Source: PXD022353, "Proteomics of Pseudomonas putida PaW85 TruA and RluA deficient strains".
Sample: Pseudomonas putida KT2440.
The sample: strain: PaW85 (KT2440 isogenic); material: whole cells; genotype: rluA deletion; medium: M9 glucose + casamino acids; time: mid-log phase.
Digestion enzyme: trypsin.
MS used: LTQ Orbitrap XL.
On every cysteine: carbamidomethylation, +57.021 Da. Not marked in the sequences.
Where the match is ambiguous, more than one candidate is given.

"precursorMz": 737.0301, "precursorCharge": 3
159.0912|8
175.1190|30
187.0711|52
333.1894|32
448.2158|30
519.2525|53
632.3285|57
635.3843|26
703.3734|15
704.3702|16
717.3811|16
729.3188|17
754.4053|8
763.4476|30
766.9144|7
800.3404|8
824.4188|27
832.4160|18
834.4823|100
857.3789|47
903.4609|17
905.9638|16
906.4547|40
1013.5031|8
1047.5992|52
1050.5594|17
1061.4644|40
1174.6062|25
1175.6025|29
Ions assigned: 175.12 y1 +R, 333.19 y3 +AS, 448.22 y4 +N[Deamidated], 519.25 y5 +A, 703.37 y7 +AL, 832.42 y8 +E, 903.46 y9 +A
Suggested sequence: LMGEQFVTGETIAEALAN[Deamidated]ASR
Probability correct: 0.90
Elemental formula: C94H153N25O34S
Backbone bonds with an ion: 7 of 20
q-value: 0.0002
From protein: Bifunctional protein PutA (putA, Q88D80)
Protein positions: 252-272
Organism: Pseudomonas putida
Neutral mass: 2208.068 Da
Order not shown by the fragments: L1-I12, A15-L16, A19-S20